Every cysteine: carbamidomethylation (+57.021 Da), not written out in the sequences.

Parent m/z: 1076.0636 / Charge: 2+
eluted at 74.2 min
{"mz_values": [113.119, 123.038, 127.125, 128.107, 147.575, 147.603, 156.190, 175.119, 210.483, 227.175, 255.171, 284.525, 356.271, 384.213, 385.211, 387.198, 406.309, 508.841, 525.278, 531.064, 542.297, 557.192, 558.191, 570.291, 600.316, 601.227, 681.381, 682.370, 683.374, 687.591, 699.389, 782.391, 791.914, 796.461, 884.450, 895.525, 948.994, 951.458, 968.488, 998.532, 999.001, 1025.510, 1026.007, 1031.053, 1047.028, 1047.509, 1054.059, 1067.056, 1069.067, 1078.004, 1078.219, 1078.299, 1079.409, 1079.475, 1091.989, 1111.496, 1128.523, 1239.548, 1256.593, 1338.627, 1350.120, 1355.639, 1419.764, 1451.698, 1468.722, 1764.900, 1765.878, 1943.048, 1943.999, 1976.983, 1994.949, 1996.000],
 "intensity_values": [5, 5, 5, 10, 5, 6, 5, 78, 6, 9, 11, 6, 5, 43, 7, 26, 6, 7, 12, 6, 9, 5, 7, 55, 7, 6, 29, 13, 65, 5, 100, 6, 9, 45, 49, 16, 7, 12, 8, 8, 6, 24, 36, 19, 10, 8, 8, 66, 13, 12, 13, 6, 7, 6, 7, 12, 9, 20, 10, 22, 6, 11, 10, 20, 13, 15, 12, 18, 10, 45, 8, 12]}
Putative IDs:
1) [Acetyl]-LVEWIIVQCGPDVGRPDR (confidence 0.90)
Molecular formula: C95H151N27O28S
Matched intensity: 70%
Backbone bonds with an ion: 13 of 17
Protein match: Transgelin (TAGLN, Q01995)
Residues: 30-47
Species: Homo sapiens
Peak identities: y6 699.389; y1 175.119; precursor-H2O^2 1067.056; b5 683.374; b4 570.291; y15^2 884.450; b17 1976.983; b6 796.461; b3 384.213; y6-H2O 681.381; y3 387.198; y12-NH3 1338.627; y11-NH3 1239.548; y13-NH3 1451.698; b7 895.525; b15 1764.900; y13 1468.722; y6-NH3 682.370; int(PDVGR) 525.278; y10-NH3 1111.496; y17 1996.000; y9-NH3 951.458; y12 1355.639; b2 255.171; y11 1256.593; a1 128.107; y10 1128.523; a4 542.297; a2 227.175; y9 968.488; y5 600.316

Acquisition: The sample originates from Homo sapiens. The proteins had been digested by trypsin. The technique used to fragment the peptides was HCD.